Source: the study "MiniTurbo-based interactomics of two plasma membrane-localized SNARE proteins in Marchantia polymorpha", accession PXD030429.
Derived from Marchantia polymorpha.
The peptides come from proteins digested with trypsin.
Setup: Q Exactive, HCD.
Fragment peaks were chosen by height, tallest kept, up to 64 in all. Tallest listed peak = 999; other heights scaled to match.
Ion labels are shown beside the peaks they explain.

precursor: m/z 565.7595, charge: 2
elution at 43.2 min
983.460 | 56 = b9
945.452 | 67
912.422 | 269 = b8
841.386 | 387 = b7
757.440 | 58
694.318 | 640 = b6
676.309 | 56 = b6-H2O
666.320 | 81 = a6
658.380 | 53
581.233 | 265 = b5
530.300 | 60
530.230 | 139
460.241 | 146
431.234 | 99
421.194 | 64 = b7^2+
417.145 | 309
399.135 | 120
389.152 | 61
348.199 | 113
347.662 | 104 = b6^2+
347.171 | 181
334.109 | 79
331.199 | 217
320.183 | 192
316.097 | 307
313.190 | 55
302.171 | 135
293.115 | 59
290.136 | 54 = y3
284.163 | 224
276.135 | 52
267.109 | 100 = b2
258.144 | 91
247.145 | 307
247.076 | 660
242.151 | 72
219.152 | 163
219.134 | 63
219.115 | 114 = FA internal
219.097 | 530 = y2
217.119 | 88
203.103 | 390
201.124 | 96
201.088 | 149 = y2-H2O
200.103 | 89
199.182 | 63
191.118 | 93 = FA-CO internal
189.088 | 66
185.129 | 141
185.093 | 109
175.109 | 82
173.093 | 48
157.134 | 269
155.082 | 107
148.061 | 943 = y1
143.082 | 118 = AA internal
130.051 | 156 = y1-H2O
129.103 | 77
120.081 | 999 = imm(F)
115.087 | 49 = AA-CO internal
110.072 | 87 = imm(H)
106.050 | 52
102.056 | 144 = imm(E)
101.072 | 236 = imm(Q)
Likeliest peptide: HEQGEIFAAE - 0.99
Elemental formula: C49H71N13O18; Error: +0.4 ppm; Share of listed intensity explained: 50%; Backbone bonds with an ion: 6 of 9; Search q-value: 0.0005; Peptide ends: one end was not made by the enzyme; Order not fixed by the main ion series: H1-E2, Q3-E5